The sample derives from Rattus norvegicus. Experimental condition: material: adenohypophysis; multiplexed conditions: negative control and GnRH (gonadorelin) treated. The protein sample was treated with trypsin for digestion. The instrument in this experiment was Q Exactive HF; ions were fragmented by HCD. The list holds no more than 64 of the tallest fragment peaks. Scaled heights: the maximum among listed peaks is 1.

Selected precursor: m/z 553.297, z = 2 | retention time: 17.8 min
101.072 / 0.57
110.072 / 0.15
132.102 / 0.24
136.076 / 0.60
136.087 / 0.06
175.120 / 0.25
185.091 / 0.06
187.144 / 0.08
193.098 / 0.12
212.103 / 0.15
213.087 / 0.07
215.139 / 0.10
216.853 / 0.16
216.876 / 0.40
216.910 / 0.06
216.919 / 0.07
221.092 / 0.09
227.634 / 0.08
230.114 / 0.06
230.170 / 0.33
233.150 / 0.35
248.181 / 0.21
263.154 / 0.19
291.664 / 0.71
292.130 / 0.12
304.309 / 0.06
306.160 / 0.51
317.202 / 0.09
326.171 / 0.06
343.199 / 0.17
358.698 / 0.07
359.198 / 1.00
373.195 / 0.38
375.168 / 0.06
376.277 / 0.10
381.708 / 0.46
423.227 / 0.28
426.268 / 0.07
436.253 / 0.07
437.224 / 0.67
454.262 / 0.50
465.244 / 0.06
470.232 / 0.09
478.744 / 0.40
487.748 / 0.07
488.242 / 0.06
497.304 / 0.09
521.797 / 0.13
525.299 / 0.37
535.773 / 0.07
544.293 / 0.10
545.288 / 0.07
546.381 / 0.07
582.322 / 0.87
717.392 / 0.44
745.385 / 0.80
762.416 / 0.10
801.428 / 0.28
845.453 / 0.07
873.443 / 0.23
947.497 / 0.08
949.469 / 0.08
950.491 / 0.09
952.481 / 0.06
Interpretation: (tmt)-SHAGYQTI (0.99)
Mods: a TMT 6/10/11-plex tag on the N-terminus | Molecular formula: C46[13C]4H77N12[15N]O15 | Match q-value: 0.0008 | Organism: Rattus norvegicus | Neutral mass: 1104.579 Da | Residues whose order the peaks leave open: none
Interpreted peaks:
* 132.102 = y1+
* 233.150 = y2+
* 317.202 = b1+
* 454.262 = b2+
* 525.299 = b3+
* 582.322 = b4+
* 291.664 = b4++
* 745.385 = b5+
* 373.195 = b5++
* 873.443 = b6+
* 437.224 = b6++
* 487.748 = b7++
* 215.139 = y2-H2O+
* 343.199 = y3-H2O+
* 436.253 = b2-H2O+
* 478.744 = b7-H2O++
* 426.268 = a2+
* 497.304 = a3+
* 717.392 = a5+
* 845.453 = a6+
* 544.293 = prec-H2O++
* 193.098 = internal GY-CO
* 212.103 = internal QT-H2O
* 221.092 = internal GY
* 230.114 = internal QT
* 292.130 = internal YQ
* 101.072 = imm(Q)
* 110.072 = imm(H)
* 136.076 = imm(Y)
* 230.170 = cleaved tag